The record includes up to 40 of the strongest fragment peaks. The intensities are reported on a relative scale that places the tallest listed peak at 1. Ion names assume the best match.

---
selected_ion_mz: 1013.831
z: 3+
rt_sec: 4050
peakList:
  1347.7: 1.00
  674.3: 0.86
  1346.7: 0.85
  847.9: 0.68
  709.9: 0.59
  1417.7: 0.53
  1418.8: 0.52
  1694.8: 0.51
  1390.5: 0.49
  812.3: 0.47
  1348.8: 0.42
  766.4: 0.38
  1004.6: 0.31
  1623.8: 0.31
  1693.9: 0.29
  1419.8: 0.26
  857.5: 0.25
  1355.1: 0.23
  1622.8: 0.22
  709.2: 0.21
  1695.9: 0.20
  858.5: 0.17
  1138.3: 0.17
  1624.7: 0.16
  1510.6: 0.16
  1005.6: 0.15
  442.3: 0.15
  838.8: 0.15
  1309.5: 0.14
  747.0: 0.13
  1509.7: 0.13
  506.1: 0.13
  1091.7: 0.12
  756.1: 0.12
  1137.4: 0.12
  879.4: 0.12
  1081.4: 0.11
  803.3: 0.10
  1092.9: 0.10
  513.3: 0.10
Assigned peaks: 766.4 [y6], 879.4 [y7], 1346.7 [y11], 1417.7 [y12], 442.3 [b2], 513.3 [b3], 857.5 [b7], 1004.6 [b8], 1091.7 [b9], 1509.7 [b13], 1622.8 [b14], 812.3 [b14++], 1693.9 [b15], 847.9 [b15++], 1081.4 [b19++], 1137.4 [b20++], 858.5 [b7 13C], 1005.6 [b8 13C], 1092.9 [b9 13C], 1418.8 [y12 13C]
Hits:
1) (+229.16)-LVATDGAFSMDGDIAPLQEIC(+57.02)C(+57.02)LASR (0.90)
Theoretical neutral mass: 3038.4714 Da
Bonds covered: 10 of 25
Taxon: Homo sapiens
Neutral mass: 3038.471 Da
Order not shown by the fragments: L1-V2, T4-A7, M10-D13, P16-E19, C21-R26

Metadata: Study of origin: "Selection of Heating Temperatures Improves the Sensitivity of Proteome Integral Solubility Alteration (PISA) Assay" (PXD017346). Organism of origin: Homo sapiens. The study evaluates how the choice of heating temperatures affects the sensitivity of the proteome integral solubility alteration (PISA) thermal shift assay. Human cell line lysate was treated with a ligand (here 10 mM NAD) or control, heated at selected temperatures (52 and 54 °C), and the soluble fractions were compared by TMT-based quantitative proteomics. Recorded for this sample: material: cell line lysate. Proteins were proteolysed with trypsin. Tandem mass spectra were obtained on Orbitrap Fusion by means of CID fragmentation. Low-resolution MS/MS; allow 0.5 m/z on fragment masses.